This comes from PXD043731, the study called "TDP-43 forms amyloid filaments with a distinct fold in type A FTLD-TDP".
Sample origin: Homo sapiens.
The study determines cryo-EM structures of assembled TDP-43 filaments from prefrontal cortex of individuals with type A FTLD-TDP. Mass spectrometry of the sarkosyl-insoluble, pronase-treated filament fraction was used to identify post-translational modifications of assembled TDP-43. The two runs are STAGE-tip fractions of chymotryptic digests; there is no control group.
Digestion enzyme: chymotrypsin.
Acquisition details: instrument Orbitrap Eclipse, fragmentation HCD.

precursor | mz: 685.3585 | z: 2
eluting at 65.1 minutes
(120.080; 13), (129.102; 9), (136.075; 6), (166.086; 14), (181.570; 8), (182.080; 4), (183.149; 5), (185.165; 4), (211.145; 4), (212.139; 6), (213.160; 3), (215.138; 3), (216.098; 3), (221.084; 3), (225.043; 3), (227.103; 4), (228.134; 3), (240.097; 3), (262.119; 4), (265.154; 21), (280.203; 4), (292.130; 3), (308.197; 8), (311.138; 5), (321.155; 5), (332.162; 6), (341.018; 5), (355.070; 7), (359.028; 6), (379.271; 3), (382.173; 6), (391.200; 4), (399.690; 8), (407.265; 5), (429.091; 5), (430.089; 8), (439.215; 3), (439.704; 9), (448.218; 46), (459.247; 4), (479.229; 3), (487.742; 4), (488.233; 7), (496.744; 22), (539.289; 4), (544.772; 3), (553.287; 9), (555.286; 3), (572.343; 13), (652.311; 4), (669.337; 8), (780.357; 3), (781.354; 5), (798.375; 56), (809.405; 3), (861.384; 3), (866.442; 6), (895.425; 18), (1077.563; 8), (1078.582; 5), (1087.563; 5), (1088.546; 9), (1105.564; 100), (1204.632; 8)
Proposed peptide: KGSPNANEPPLVF (confidence 99%)
PTMs: none
Elemental formula: C62H96N16O19
Calculated mass: 1368.7038 Da
Precursor error: -1.0 ppm
Explained intensity: 74%
Protein's organism: Homo sapiens
Annotated peaks: y1+ at 166.09, y2+ at 265.15, y5+ at 572.34, b6+ at 555.29, b7+ at 669.34, b8+ at 798.38, b8++ at 399.69, b9+ at 895.43, b9++ at 448.22, b10++ at 496.74, b11+ at 1105.56, b11++ at 553.29, b12+ at 1204.63, b7-NH3+ at 652.31, b8-H2O+ at 780.36, b8-NH3+ at 781.35, b9-H2O++ at 439.22, b9-NH3++ at 439.70, b10-H2O++ at 487.74, b10-NH3++ at 488.23, b11-H2O+ at 1087.56, b11-NH3+ at 1088.55, b11-NH3++ at 544.77, a11+ at 1077.56, int PL-CO at 183.15, int LV-CO at 185.17, int PL at 211.15, int LV at 213.16, int EP at 227.10, int PPL at 308.20, int PPLV at 407.27, imm. F at 120.08